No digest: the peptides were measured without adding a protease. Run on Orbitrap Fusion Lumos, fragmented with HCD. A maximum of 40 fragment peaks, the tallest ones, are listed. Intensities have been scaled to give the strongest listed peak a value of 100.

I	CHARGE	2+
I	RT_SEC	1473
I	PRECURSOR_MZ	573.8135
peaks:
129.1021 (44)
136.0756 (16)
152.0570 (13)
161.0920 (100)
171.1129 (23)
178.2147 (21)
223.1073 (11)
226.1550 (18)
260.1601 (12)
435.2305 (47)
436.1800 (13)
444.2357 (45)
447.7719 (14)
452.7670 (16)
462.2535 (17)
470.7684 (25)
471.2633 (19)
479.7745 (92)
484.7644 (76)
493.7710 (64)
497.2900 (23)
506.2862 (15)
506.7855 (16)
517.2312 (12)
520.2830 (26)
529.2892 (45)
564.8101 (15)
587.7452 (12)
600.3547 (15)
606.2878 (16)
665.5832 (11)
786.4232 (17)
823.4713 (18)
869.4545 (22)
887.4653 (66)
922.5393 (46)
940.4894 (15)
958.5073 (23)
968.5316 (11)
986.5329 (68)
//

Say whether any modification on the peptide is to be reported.
Yes, the peptide carries oxidation on M5.

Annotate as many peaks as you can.
161.0920 -> y2, 171.1129 -> int(VA), 226.1550 -> b2, 260.1601 -> y3, 435.2305 -> b8-H2O²⁺, 444.2357 -> b8²⁺, 484.7644 -> b9-H2O²⁺, 493.7710 -> b9²⁺, 520.2830 -> b10-H2O²⁺, 529.2892 -> b10²⁺, 564.8101 -> parent-H2O²⁺, 600.3547 -> b5, 786.4232 -> b7, 823.4713 -> b8-CH4SO, 869.4545 -> b8-H2O, 887.4653 -> b8, 922.5393 -> b9-CH4SO, 968.5316 -> b9-H2O, 986.5329 -> b9

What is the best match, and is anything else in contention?
KPKVM[Oxidation]EGTVAA
Confidence: confident
Not ruled out: -

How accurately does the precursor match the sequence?
The theoretical value, m/z 573.8130, yields a relative error of +0.9 ppm.

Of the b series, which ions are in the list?
b2, b5, b7, b8, b9 and b10.